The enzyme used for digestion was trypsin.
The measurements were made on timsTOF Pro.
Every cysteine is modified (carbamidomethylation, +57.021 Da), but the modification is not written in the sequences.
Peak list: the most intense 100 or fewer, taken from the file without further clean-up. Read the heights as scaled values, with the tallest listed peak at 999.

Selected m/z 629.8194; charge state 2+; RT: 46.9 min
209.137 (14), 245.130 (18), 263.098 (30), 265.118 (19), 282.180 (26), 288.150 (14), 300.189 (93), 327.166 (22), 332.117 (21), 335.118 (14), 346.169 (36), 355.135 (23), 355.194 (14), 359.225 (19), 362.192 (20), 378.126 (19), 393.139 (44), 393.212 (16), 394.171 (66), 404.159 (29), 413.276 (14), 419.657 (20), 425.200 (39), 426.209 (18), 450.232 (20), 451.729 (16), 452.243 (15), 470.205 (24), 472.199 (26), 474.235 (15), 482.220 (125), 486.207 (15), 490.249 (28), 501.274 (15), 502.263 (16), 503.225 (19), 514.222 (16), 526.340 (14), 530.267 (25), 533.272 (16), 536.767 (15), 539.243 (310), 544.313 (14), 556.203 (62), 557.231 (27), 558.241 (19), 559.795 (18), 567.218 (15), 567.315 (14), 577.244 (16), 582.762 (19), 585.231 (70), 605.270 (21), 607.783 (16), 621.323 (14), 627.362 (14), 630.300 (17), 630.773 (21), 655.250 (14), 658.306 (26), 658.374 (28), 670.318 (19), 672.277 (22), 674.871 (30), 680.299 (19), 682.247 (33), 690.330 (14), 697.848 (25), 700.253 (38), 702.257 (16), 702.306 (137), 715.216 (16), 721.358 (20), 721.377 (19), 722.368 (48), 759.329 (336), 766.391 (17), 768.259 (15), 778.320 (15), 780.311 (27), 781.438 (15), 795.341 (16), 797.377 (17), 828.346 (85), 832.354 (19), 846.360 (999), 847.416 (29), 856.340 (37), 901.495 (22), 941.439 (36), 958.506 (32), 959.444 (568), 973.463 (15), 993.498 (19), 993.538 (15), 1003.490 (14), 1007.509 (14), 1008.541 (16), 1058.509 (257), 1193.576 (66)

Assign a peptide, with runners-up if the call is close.
SLVLSGYGGYDK
Probability correct: 0.99

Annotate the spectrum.
b3-18 at 282.180, b3 at 300.189, internal GGYD at 393.139, b4 at 413.276, y3 at 425.200, y4 at 482.220, y5 at 539.243, y6 at 702.306, y7 at 759.329, y8-18 at 828.346, y8 at 846.360, y9-18 at 941.439, y9 at 959.444, y10 at 1058.509

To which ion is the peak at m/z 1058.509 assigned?
For m/z 1058.509, the assignment is y10: the last 10 residues (VLSGYGGYDK), charge 1+.

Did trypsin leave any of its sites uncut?
Zero missed sites.

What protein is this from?
Synaptic vesicle membrane protein VAT-1-like (EOD39_12491, A0A444UL21, Acipenser ruthenus), residues 49 to 60 (not unique: other genes encoding it, 9).